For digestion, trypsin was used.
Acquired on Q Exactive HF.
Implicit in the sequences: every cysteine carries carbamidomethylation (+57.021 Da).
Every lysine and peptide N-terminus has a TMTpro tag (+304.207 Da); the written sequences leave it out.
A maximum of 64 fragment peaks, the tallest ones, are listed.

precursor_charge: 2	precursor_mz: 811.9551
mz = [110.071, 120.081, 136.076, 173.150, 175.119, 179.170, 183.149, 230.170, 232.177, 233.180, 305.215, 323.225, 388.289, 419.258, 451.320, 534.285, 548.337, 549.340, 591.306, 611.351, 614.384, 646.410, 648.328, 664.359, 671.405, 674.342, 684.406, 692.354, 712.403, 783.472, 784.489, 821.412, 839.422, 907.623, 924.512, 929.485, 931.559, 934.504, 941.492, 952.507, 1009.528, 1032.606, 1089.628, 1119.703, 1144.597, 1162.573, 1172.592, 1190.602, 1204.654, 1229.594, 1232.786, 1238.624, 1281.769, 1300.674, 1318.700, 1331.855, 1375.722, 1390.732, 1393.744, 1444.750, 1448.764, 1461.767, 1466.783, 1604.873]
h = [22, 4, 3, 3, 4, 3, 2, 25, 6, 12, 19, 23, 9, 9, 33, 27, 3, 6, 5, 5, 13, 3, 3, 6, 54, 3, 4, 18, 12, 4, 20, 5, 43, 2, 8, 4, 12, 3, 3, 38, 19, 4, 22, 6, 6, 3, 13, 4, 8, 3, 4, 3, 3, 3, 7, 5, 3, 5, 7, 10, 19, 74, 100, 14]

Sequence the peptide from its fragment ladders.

Since the precursor at m/z 811.9551 has charge 2+, its neutral mass is 1621.896 Da.

y ladder from the C-terminus, baseline water + proton = 19.018:
y1 451.320: +432.302 = K(+304.21)
y2 614.384: +163.064 = Y
y3 671.405: +57.021 = G
y4 784.489: +113.084 = L/I
y5 931.559: +147.070 = F
y6 1032.606: +101.047 = T
y7 1089.628: +57.022 = G
y8 1204.654: +115.026 = D
End of the y ladder to MH+: 418.25 = N with the terminal +304.21

b ions: N-terminus first, starting mass one proton (1.007):
b1 419.258: +418.251 = N with the terminal +304.21
b2 534.285: +115.027 = D
b3 591.306: +57.021 = G
b4 692.354: +101.048 = T
b5 839.422: +147.068 = F
b6 952.507: +113.085 = L/I
b7 1009.528: +57.021 = G
b8 1172.592: +163.064 = Y
Last b -> MH+ - H2O (whole peptide): 432.30 = K(+304.21)

NDGTFIGYK, calculated mass 1621.896 Da, is the peptide that was matched. The masses do not tell L from I, so that choice is not read from the ladders.

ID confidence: almost certain
Peak labels:
451.320 y1
614.384 y2
671.405 y3
784.489 y4
931.559 y5
1032.606 y6
1089.628 y7
1204.654 y8
419.258 b1
534.285 b2
591.306 b3
692.354 b4
839.422 b5
952.507 b6
1009.528 b7
1172.592 b8
674.342 b4-H2O
821.412 b5-H2O
934.504 b6-H2O
664.359 a4
924.512 a6
1144.597 a8
120.081 imm(F)
136.076 imm(Y)
305.215 whole tag